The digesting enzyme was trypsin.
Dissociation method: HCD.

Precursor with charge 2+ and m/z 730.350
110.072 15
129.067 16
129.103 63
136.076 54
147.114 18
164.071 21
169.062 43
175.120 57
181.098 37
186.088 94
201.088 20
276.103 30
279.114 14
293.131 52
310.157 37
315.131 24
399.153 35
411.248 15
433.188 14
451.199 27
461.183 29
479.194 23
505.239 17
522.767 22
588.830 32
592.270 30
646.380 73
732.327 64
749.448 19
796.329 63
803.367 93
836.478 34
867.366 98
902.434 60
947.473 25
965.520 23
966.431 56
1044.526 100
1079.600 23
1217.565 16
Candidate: GQETPGEDPTLTSK (confidence 90%)
PTMs: none
Molecular formula: C60H98N16O26
Calculated monoisotopic mass: 1458.6838 Da
Explained intensity: 31%
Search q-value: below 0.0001
Measured neutral mass: 1458.685 Da
Order not fixed by the main ion series: G1-Q2, G6-D8, P9-S13
Peak identities:
129.103  y1-H2O
147.114  y1
169.062  b2-NH3
186.088  b2
315.131  b3
399.153  b4-NH3
522.767  y10²⁺
646.380  y6
947.473  y9
1044.526  y10